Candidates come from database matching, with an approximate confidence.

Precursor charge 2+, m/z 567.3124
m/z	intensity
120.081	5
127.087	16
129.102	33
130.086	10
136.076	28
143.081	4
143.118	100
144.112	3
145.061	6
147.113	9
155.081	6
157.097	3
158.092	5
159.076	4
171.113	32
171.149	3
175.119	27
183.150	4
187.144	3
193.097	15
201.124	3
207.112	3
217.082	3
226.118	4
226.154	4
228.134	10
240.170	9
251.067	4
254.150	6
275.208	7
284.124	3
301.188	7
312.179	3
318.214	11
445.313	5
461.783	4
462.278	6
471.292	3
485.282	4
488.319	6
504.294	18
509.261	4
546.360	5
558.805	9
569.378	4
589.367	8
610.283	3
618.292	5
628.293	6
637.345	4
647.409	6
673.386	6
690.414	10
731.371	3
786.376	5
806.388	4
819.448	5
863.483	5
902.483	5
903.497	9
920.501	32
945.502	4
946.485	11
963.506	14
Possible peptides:
* AVGSETTGLK[+43.0058]K: 90%
Modifications: carbamylation on K10
Protein's organism: Salpingoeca rosetta
Labelled peaks:
a2: 143.12
y1-H2O: 129.10
b2: 171.11
y9: 963.51
y9-NH3: 946.49
y2: 318.21
y6: 690.41
b3: 228.13
y1-NH3: 130.09
y1: 147.11
y5: 589.37
y2-NH3: 301.19
y4: 488.32
internal-GS: 145.06
b7-H2O: 628.29
y6-NH3: 673.39
internal-TG: 159.08
y9-H2O: 945.50
internal-VG: 157.10
internal-SE: 217.08
y4-NH3: 471.29

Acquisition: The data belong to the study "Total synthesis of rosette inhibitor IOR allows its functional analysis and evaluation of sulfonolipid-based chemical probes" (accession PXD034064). Enzymatic digestion was performed using trypsin.